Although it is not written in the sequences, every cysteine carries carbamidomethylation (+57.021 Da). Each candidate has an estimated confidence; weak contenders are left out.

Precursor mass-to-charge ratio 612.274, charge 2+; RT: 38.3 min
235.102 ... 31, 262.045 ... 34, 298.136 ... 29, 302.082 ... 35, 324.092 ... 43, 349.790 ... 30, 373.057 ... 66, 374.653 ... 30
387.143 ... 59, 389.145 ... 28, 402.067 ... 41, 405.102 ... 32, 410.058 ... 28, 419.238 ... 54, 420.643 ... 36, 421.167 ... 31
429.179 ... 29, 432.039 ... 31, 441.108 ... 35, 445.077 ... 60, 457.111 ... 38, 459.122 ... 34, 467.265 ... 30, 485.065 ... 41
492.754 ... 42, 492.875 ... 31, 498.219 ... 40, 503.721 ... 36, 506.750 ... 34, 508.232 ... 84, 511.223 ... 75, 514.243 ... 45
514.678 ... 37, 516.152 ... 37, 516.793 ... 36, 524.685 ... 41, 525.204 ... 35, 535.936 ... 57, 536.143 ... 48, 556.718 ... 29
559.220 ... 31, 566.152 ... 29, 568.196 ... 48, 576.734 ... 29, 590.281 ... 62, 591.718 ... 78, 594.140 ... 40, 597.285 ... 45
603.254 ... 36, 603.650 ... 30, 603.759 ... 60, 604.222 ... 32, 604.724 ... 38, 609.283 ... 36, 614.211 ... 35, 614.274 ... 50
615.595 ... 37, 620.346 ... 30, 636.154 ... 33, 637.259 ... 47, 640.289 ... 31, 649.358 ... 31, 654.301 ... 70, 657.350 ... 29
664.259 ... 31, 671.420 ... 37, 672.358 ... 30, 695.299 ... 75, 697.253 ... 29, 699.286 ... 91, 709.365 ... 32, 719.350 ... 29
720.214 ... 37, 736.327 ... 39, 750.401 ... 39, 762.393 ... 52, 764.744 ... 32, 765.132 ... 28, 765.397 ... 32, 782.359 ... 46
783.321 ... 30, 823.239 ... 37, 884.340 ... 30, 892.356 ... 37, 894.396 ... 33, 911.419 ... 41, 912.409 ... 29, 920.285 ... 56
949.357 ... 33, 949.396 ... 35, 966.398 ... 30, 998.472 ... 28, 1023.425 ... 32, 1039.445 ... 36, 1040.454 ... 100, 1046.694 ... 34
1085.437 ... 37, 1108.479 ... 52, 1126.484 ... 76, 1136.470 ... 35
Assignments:
  654.301 y5
  782.359 y6 +Q
  1039.445 y8 +QE
  1126.484 y9 +S
  699.286 b6
  508.232 y4-NH3
  511.223 y8-H2O^2
  1108.479 y9-H2O
  603.759 precursor-NH3^2
Peptide call: PSQEQEYSQK (confidence 99%)
Modified residues: none
Formula: C51H78N14O21
Monoisotopic mass: 1222.5466 Da
Share of listed intensity explained: 14%
Bond coverage: 5 of 9
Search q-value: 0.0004
Precursor neutral mass: 1222.533 Da
Specificity: one end was not made by the enzyme
Order not shown by the fragments: Q3-E4, Y7-K10

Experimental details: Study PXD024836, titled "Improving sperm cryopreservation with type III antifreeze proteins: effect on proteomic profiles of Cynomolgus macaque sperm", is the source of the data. Experimental condition: organism: Macaca fascicularis; material: sperm. The sample was digested using trypsin. MS instrument: timsTOF Pro.